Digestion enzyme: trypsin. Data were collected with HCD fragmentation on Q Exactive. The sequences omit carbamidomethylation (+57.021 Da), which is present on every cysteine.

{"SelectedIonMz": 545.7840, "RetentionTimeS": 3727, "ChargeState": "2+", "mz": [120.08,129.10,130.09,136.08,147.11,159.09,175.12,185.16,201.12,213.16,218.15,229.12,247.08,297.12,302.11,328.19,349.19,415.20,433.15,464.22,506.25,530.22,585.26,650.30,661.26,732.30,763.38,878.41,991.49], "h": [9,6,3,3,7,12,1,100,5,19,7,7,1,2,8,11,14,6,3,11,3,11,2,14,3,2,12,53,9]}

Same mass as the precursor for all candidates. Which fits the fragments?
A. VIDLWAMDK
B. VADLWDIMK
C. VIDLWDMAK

Answer: C, VIDLWDMAK. Matched ions (b and y): 8 for A, 2 for B and 10 for C.

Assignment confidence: secure, 99%
Assigned peaks:
y1: 147.11
y2: 218.15
y3: 349.19
y4: 464.22
y5: 650.30
y6: 763.38
y7: 878.41
y8: 991.49
b2: 213.16
b3: 328.19
y1-H2O: 129.10
y1-NH3: 130.09
y2-NH3: 201.12
a2: 185.16
internal ID: 229.12
internal DM: 247.08
internal WD: 302.11
internal DLW: 415.20
internal WDM: 433.15
internal DLWD: 530.22
immonium W: 159.09